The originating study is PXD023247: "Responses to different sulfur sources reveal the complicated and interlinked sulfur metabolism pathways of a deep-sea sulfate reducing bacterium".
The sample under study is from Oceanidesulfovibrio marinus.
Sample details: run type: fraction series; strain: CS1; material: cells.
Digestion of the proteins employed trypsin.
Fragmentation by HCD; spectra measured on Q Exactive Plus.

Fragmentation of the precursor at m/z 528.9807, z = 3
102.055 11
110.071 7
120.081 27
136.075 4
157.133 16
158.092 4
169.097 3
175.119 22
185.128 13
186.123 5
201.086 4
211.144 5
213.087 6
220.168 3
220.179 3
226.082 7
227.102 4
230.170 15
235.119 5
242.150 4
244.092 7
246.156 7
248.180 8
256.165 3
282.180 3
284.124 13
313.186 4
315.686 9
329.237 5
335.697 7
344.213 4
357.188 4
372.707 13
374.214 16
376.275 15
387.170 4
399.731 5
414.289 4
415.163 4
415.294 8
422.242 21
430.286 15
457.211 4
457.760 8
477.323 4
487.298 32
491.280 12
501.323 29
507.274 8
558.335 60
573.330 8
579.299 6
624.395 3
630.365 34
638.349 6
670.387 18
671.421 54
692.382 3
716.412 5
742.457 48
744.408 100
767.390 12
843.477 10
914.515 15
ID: (+229.16)-TVAENVALALQAR - secure
Theoretical neutral mass: 1583.9198 Da
Matched intensity: 65%
Backbone bonds with an ion: 11 of 12
Protein match: Cell division ATP-binding protein FtsE (DQK91_04035, A0A6P1ZNH4)
Residues: 104-116
Taxon: Oceanidesulfovibrio marinus
Order not fixed by the main ion series: T1-V2
Assigned peaks:
102.055  immonium E
157.133  AL-CO internal
158.092  y1-NH3
175.119  y1
185.128  AL internal
201.086  AE internal
226.082  EN-H2O internal
230.170  cleaved tag
242.150  LQ internal
244.092  EN internal
246.156  y2
256.165  ALA internal
313.186  ALQ internal
357.188  y3-NH3
374.214  y3
430.286  b2
487.298  y4
501.323  b3
558.335  y5
630.365  b4
671.421  y6
716.412  a5
742.457  y7
744.408  b5
843.477  b6
914.515  b7